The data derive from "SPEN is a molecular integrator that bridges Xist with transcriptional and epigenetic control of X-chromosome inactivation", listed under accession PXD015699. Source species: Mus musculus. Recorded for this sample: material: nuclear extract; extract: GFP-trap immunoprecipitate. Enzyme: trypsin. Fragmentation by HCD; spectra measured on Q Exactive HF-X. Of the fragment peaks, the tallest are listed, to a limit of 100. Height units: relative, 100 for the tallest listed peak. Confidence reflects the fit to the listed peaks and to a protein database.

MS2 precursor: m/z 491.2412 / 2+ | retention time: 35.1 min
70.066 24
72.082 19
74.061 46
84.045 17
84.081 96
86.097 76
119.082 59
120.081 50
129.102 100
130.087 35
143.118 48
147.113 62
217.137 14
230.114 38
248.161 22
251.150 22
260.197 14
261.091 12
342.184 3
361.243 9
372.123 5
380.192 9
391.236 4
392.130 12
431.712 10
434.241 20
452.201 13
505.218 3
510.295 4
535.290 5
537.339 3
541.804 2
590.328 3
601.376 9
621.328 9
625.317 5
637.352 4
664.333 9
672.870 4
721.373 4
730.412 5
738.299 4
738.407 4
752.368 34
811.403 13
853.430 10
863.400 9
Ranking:
#1 TQMEMLTK - 99%
Mods: none
Molecular formula: C40H72N10O14S2
Error: +0.8 ppm
Share of listed intensity explained: 59%
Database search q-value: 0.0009
Source protein: DNA repair protein RAD50 (Rad50, P70388)
Location: 536-543
Organism: Mus musculus
Residues whose order the peaks leave open: T1-Q2, E4-M5
Fragment ions: y1 +K 147.113; y2 +T 248.161; y3 +L 361.243; y5 +EM 621.328; y6 +M 752.368; b2 +TQ 230.114; y1-H2O 129.102; y1-NH3 130.087; y7-NH3 863.400; y7-H2O(2+) 431.712; a1 74.061; int(MEM) 392.130; int(MEML) 505.218; immonium E-H2O 84.045; immonium K-NH3 84.081; immonium L/I 86.097